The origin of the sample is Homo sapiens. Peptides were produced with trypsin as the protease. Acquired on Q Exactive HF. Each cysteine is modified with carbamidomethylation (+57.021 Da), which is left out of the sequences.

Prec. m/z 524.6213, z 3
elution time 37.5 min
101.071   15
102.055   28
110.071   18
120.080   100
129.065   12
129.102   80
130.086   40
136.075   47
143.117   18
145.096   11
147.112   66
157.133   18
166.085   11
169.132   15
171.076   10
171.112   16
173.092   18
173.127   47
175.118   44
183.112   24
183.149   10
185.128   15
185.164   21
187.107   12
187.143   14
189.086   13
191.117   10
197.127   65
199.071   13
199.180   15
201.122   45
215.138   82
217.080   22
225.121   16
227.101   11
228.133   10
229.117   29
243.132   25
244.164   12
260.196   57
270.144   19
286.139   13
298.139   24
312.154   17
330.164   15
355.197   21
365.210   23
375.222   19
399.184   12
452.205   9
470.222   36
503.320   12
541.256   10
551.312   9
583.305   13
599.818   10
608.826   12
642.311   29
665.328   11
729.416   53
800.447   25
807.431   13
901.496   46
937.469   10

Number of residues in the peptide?
Length: 14 residues.

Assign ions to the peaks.
102.055 a1; 129.102 y1-H2O; 130.086 y1-NH3; 147.112 y1; 215.138 a2; 225.121 b2-H2O; 243.132 b2; 260.196 y2; 270.144 int. TAP; 298.139 int. APQ[Deamidated]; 312.154 int. LDT-H2O; 330.164 int. LDT; 355.197 int. PQ[Deamidated]K; 365.210 y6²⁺; 375.222 y3; 399.184 int. TAPQ[Deamidated]; 470.222 int. PQ[Deamidated]KN[Deamidated]; 503.320 y4; 551.312 y10²⁺; 583.305 int. PQ[Deamidated]KN[Deamidated]L; 599.818 y11-H2O²⁺; 608.826 y11²⁺; 729.416 y6; 800.447 y7; 901.496 y8

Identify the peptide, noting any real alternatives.
ELLDTVTAPQ[Deamidated]KN[Deamidated]LK (95%)

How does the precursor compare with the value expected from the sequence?
m/z (calc) = 524.6224; error = -2.1 ppm.

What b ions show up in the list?
b2.

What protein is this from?
Pigment epithelium-derived factor (SERPINF1, P36955), residues 124 to 137.